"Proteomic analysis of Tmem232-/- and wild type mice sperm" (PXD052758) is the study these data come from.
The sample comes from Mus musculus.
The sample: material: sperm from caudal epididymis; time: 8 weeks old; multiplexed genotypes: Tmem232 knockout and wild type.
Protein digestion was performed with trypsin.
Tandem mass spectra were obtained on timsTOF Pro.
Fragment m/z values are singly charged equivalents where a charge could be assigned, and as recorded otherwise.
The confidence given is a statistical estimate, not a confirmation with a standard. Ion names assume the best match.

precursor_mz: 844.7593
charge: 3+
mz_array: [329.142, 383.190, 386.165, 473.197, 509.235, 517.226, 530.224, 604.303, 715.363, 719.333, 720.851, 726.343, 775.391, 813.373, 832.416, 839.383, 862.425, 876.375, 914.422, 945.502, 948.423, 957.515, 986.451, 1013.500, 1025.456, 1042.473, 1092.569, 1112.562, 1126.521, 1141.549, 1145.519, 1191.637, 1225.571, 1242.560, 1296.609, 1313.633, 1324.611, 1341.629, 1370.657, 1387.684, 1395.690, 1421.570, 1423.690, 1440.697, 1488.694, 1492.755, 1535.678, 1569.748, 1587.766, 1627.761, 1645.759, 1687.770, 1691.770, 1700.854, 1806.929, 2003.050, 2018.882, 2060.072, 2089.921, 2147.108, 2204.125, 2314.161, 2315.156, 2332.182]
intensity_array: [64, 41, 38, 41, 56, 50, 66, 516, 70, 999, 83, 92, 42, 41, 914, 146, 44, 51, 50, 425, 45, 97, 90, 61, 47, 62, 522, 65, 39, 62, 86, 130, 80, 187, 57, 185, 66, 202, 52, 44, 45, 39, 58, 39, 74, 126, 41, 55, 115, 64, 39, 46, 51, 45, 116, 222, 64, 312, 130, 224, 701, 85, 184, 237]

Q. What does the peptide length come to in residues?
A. Residue count: 25.

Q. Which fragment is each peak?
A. {"y_7": 719.333, "y_8": 832.416, "y_22": 2204.125, "y_10": 1092.569, "y_6": 604.303, "y_9": 945.502, "y_20": 2060.072, "y_23": 2332.182, "y_21": 2147.108, "y_19": 2003.050, "b_14": 1341.629, "b_13": 1242.560, "a_14": 1313.633, "y_23-NH3": 2315.156, "y_11": 1191.637, "y_17": 1806.929, "b_16": 1587.766, "b_8": 726.343, "y_23-H2O": 2314.161, "b_15++": 720.851, "b_14-NH3": 1324.611, "b_6": 530.224, "b_3": 329.142, "b_16-H2O": 1569.748, "b_17": 1700.854, "b_5": 473.197, "b_9": 813.373, "b_15": 1440.697, "b_4": 386.165}

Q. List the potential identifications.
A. AEQGSGPVSGEKDVVFLIDGSEGVR, probability 99%

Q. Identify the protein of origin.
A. Collagen alpha-3(VI) chain (Col6a3, E9PWQ3), residues 1014 to 1038.

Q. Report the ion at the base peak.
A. m/z 719.333 is y_7: the last 7 residues (DGSEGVR), charge 1+.

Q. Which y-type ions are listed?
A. y6, y7, y8, y9, y10, y11, y17, y19, y20, y21, y22 and y23.